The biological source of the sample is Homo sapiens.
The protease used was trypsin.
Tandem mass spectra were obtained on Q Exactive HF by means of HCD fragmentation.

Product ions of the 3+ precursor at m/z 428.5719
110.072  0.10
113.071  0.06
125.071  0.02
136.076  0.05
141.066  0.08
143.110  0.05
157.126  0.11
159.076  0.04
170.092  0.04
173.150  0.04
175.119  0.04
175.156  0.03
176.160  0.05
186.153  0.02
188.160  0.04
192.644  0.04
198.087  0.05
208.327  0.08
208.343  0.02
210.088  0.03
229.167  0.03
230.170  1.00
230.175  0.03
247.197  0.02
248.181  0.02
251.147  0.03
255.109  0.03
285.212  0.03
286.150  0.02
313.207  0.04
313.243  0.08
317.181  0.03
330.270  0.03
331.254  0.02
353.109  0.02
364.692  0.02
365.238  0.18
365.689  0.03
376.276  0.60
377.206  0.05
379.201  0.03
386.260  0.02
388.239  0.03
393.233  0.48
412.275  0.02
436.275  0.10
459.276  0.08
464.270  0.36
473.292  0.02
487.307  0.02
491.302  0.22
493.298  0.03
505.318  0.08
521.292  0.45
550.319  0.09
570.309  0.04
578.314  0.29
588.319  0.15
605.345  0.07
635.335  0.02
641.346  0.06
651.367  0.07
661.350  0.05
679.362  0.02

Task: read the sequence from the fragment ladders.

The 3+ precursor ion, m/z 428.5719, has neutral mass 1282.694 Da.

y ladder, starting at 19.018 for water plus a proton, read from the C-terminus:
y1 376.276: +357.258 = K(+229.16)
y2 491.302: +115.026 = D
y3 605.345: +114.043 = N
Mass difference, last y ion to MH+: 678.36 = an open gap

b series read N-terminus first; origin at a proton (1.007):
b1 393.233: +392.226 = Y with the terminal +229.16
b2 464.270: +71.037 = A
b3 521.292: +57.022 = G
b4 578.314: +57.022 = G
b5 679.362: +101.048 = T
Difference between MH+ less water and the last b ion: 586.33 = an open gap

Match = [TMT6plex]-YAGGTNDK[TMT6plex], mass (calc.) = 1282.692 Da.

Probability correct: 0.99
Peak assignments:
  136.076 imm Y
  141.066 internal GT-H2O
  159.076 internal GT
  230.170 whole tag
  365.238 a1
  376.276 y1
  393.233 b1
  436.275 a2
  464.270 b2
  473.292 y2-H2O
  491.302 y2
  493.298 a3
  521.292 b3
  550.319 a4
  578.314 b4
  588.319 y3-NH3
  605.345 y3
  651.367 a5
  661.350 b5-H2O
  679.362 b5